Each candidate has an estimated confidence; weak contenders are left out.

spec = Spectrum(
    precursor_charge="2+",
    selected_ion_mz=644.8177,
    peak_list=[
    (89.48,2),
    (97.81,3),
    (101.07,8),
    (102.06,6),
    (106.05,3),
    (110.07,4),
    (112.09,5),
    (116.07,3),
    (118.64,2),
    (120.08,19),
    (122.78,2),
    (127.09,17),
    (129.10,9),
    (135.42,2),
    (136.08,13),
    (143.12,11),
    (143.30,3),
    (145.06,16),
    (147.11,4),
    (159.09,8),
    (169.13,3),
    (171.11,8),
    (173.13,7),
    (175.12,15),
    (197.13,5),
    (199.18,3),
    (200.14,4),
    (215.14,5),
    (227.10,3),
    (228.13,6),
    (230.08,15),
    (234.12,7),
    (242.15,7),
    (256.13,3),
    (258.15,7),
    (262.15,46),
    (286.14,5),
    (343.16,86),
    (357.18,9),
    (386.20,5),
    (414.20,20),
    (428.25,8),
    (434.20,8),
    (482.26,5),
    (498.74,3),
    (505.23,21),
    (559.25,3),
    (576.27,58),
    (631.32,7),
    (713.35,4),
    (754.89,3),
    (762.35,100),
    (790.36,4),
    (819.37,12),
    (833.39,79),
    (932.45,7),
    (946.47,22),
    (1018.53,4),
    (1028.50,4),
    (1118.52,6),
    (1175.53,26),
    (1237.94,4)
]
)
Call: IGD[+57.0215]LAWAAGDSR (0.70); or [+57.0215]-IGDLAWAAGDSR (0.15)
Source protein: Pyruvate dehydrogenase E1 component (aceE, Q59637)
Location: 601-612
Precursor neutral mass: 1287.621 Da
Labelled peaks, assuming the first: 112.09 -> imm. R-NH3, 143.12 -> a2, 159.09 -> imm. W, 171.11 -> b2, 175.12 -> y1, 230.08 -> int(GD[+57.0215]), 258.15 -> int(D[+57.0215]L-CO), 262.15 -> y2, 286.14 -> int(D[+57.0215]L), 343.16 -> b3, 357.18 -> int(D[+57.0215]LA), 414.20 -> int(GD[+57.0215]LA), 434.20 -> y4, 505.23 -> y5, 559.25 -> y6-NH3, 576.27 -> y6, 713.35 -> b6, 762.35 -> y7, 833.39 -> y8, 946.47 -> y9, 1118.52 -> y10, 1175.53 -> y11

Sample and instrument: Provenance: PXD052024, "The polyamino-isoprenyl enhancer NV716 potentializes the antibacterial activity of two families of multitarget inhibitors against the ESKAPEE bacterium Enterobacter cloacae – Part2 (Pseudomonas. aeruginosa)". The sample was prepared from Pseudomonas aeruginosa BWHPSA046. Sample details: strain: PAO1; material: total cell lysate; extract: streptavidin enrichment of desthiobiotin-clicked proteins. Proteolytic enzyme: trypsin. Spectra from Q Exactive Plus. Charge deconvolution was applied to those fragments whose charge was readable.